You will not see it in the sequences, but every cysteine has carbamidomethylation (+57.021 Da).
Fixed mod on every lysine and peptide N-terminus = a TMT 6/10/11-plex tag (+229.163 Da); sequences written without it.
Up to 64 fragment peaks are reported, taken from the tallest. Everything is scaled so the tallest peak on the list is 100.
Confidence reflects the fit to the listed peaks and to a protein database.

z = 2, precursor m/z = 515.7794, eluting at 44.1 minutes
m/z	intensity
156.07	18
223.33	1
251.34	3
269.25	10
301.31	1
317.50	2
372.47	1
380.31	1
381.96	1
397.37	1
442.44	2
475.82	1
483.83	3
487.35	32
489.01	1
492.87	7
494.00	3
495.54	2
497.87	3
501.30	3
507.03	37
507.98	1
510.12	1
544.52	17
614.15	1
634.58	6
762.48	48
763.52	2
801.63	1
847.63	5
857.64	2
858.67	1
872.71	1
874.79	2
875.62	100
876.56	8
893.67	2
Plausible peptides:
#1 AADFQLH [0.99]
Mods: only the fixed ones | Formula: C44[13C]4H72N11[15N]O13 | Share of listed intensity explained: 86% | Source protein: Non-selective voltage-gated ion channel VDAC3 (Vdac3, Q60931) | Location: 175-181 | Protein's organism: Mus musculus | Measured neutral mass: 1029.544 Da | Cleavage: one end was not made by the enzyme | Order not fixed by the main ion series: A1-D3
What each peak is: y1 at 156.07 | y2-18 at 251.34 | y2 at 269.25 | b3 at 487.35 | precursor-18^2 at 507.03 | y4 at 544.52 | b4 at 634.58 | b5 at 762.48 | b5 13C at 763.52 | a6 at 847.63 | b6 at 875.62 | b6 13C at 876.56

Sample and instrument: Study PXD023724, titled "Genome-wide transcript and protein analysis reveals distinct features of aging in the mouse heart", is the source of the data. The analysed material came from Mus musculus. Experimental condition: strain: Diversity Outbred; material: heart; mixed in run: 10 mice of ages 6, 12 and 18 months, both sexes. Enzymatic digestion was performed using trypsin. Acquisition details: instrument Orbitrap Fusion, fragmentation CID. Fragments were measured at unit resolution, so match them within 0.5 m/z.